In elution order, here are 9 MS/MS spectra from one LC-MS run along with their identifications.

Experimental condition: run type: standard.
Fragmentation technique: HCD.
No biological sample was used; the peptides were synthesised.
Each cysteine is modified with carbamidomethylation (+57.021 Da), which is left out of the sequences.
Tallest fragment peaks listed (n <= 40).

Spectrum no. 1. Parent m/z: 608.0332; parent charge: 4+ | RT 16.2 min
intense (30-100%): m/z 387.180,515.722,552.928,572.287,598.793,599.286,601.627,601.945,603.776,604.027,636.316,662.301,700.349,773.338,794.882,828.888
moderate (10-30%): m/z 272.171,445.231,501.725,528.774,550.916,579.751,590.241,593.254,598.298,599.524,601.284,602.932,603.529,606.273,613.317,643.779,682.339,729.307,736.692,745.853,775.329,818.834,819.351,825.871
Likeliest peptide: GHIHPACPCQQSCVGASRPPGR [90%]
Matched intensity: 59%
Assigned peaks:
mz,ion
387.18,b7²⁺
445.23,b4
515.72,b9²⁺
528.77,y10²⁺
552.93,y15³⁺
572.29,y11²⁺
579.75,b10²⁺
603.53,prec-H2O⁴⁺
603.78,prec-NH3⁴⁺
604.03,prec-NH3⁴⁺ 13C
606.27,y16³⁺
613.32,b6
636.32,y12²⁺
643.78,b11²⁺
662.30,y18³⁺
700.35,y13²⁺
828.89,y15²⁺

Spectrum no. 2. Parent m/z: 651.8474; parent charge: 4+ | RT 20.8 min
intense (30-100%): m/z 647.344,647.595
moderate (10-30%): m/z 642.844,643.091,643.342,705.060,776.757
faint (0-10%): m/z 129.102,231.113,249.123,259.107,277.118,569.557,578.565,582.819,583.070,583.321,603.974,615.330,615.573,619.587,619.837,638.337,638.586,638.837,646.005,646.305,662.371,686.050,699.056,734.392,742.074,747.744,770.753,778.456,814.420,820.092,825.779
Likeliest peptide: EFSQGAHLQTHQKVHVIEKPYK [90%]
Matched intensity: 74%
Assigned peaks:
mz,ion
129.10,y1-H2O
249.12,a2
259.11,b2-H2O
277.12,b2
582.82,y20⁴⁺
583.07,y20⁴⁺ 13C
583.32,y20⁴⁺ 13C2
619.59,y21⁴⁺
619.84,y21⁴⁺ 13C
647.34,prec-H2O⁴⁺
647.60,prec-NH3⁴⁺
662.37,y16³⁺
686.05,y17³⁺
705.06,y18³⁺
747.74,y19³⁺
776.76,y20³⁺
820.09,b21³⁺
825.78,y21³⁺

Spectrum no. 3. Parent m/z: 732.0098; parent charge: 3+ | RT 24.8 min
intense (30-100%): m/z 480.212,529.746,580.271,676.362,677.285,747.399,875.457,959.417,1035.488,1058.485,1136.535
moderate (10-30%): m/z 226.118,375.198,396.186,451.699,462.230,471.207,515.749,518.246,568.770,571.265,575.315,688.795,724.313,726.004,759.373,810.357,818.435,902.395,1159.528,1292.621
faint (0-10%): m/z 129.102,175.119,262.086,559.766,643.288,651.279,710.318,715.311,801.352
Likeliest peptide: SSRGSSDPQGVTCGAATLSAER [99%]
Matched intensity: 96%
Assigned peaks:
mz,ion
175.12,y1
226.12,PQ internal
262.09,TC internal
375.20,y3
451.70,b9²⁺
462.23,y4
471.21,b10-H2O²⁺
480.21,b10²⁺
518.25,y10²⁺
529.75,b11²⁺
559.77,y11-H2O²⁺
568.77,y11²⁺
571.27,b12-H2O²⁺
575.32,y5
580.27,b12²⁺
643.29,PQGVTC internal
651.28,b13-H2O²⁺
676.36,y6
677.29,b7
688.80,b14²⁺
715.31,b15-H2O²⁺
724.31,b15²⁺
726.00,prec-H2O³⁺
747.40,y7
759.37,y15²⁺
801.35,b17-H2O²⁺
810.36,b17²⁺
818.44,y8
875.46,y9
902.40,b9
959.42,b10
1035.49,y10
1058.49,b11
1136.54,y11
1159.53,b12
1292.62,y13

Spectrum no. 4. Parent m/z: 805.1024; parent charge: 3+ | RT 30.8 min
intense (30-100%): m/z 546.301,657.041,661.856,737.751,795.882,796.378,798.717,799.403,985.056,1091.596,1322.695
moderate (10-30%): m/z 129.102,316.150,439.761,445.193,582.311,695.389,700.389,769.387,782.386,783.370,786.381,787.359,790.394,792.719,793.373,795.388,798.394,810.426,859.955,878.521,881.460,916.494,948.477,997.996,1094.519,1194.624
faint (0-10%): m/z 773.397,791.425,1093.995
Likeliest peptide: SDLEPSPLRQAKPIADLHAAQR [90%]
Matched intensity: 47%
Assigned peaks:
mz,ion
316.15,b3
445.19,b4
546.30,y10²⁺
582.31,y5
661.86,b12²⁺
695.39,y6
737.75,y20³⁺
810.43,y7
859.96,b16²⁺
881.46,y8
916.49,b17²⁺
985.06,y18²⁺
1091.60,y10
1322.70,b12

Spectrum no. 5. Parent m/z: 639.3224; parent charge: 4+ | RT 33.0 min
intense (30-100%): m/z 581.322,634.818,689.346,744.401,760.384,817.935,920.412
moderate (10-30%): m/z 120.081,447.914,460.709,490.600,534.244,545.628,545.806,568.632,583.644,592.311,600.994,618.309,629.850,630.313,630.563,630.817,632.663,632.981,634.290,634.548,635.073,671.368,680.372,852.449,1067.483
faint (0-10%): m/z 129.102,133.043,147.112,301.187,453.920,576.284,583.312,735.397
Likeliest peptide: KHERPESLLAPTQFCAAEQDVK [90%]
Matched intensity: 70%
Assigned peaks:
mz,ion
120.08,immonium F
129.10,y1-H2O
133.04,immonium C(cam)
147.11,y1
453.92,b12³⁺
460.71,y8²⁺
534.24,y9²⁺
545.63,b14³⁺
545.81,b9²⁺
581.32,b10²⁺
618.31,y5
629.85,b11²⁺
634.82,prec-H2O⁴⁺
635.07,prec-NH3⁴⁺
671.37,b12-H2O²⁺
680.37,b12²⁺
689.35,y6
735.40,b13-H2O²⁺
744.40,b13²⁺
760.38,y7
817.94,b14²⁺
920.41,y8
1067.48,y9

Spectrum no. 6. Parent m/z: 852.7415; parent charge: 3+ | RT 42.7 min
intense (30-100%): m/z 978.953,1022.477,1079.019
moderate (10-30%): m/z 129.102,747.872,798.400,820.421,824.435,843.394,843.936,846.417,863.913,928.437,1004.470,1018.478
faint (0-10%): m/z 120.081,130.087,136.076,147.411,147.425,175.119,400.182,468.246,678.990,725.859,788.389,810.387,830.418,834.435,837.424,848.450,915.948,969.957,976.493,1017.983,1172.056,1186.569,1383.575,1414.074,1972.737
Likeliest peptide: VDNALSTEMTPCYISLSEDVRR [90%]
Matched intensity: 49%
Assigned peaks:
mz,ion
136.08,immonium Y
175.12,y1
400.18,b4
747.87,y12²⁺
798.40,y13²⁺
863.91,y14²⁺
928.44,y15²⁺
969.96,y16-H2O²⁺
978.95,y16²⁺
1022.48,y17²⁺
1079.02,y18²⁺

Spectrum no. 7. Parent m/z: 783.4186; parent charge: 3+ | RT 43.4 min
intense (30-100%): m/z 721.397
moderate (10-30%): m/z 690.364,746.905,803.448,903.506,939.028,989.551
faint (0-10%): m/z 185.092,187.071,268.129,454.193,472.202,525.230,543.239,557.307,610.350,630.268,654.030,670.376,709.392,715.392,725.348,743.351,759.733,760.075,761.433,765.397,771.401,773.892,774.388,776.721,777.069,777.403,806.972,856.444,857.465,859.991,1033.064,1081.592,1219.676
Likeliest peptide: ADPSTASLLLCPGGLDHKLNLR [90%]
Matched intensity: 78%
Assigned peaks:
mz,ion
185.09,PS internal
187.07,b2
454.19,b5-H2O
472.20,b5
525.23,b6-H2O
543.24,b6
610.35,y11²⁺
630.27,b7
690.36,y12²⁺
721.40,y20³⁺
725.35,b8-H2O
743.35,b8
746.91,y13²⁺
803.45,y14²⁺
856.44,b9
859.99,y15²⁺
903.51,y16²⁺
939.03,y17²⁺
989.55,y18²⁺
1033.06,y19²⁺
1081.59,y20²⁺
1219.68,y11

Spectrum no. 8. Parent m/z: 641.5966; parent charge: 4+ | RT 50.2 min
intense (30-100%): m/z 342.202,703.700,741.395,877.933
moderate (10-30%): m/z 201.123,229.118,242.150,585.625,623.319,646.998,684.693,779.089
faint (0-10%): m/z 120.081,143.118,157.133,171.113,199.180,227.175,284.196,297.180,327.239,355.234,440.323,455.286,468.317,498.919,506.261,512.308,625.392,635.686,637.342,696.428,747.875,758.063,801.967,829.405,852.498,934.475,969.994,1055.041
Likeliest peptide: DLLLGLALPYPEKENRPPGWER [90%]
Matched intensity: 95%
Assigned peaks:
mz,ion
143.12,LG-CO internal
171.11,LG internal
199.18,LL-CO internal
201.12,a2
227.18,LL internal
229.12,b2
242.15,GLA internal
284.20,LLG internal
342.20,b3
355.23,LGLA internal
455.29,b4
498.92,y12³⁺
506.26,y8²⁺
512.31,b5
585.63,y14³⁺
623.32,y15³⁺
625.39,b6
637.34,prec-NH3⁴⁺
647.00,y16³⁺
684.69,y17³⁺
696.43,b7
703.70,y18³⁺
741.40,y19³⁺
747.88,y12²⁺
779.09,y20³⁺
829.41,y13²⁺
877.93,y14²⁺
934.48,y15²⁺
969.99,y16²⁺
1055.04,y18²⁺

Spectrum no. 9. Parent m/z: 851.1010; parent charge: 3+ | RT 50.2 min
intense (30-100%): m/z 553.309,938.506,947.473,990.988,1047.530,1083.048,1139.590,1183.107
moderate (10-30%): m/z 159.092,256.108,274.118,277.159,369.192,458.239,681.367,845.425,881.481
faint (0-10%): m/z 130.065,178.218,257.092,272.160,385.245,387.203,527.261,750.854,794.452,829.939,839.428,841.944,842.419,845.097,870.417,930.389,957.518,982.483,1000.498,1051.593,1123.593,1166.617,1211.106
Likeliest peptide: WSLALSPRQWCDLGSLQPPSPR [99%]
Matched intensity: 88%
Assigned peaks:
mz,ion
159.09,immonium W
256.11,b2-H2O
272.16,SLA internal
274.12,b2
277.16,y5²⁺
369.19,b3-H2O
385.25,SLAL internal
387.20,b3
458.24,b4
553.31,y5
681.37,y6
750.85,b12²⁺
794.45,y7
845.10,prec-H2O³⁺
845.43,prec-NH3³⁺
870.42,b15-H2O²⁺
881.48,y8
938.51,y9
947.47,y16²⁺
982.48,y17-NH3²⁺
990.99,y17²⁺
1047.53,y18²⁺
1051.59,y10
1083.05,y19²⁺
1139.59,y20²⁺
1166.62,y11
1183.11,y21²⁺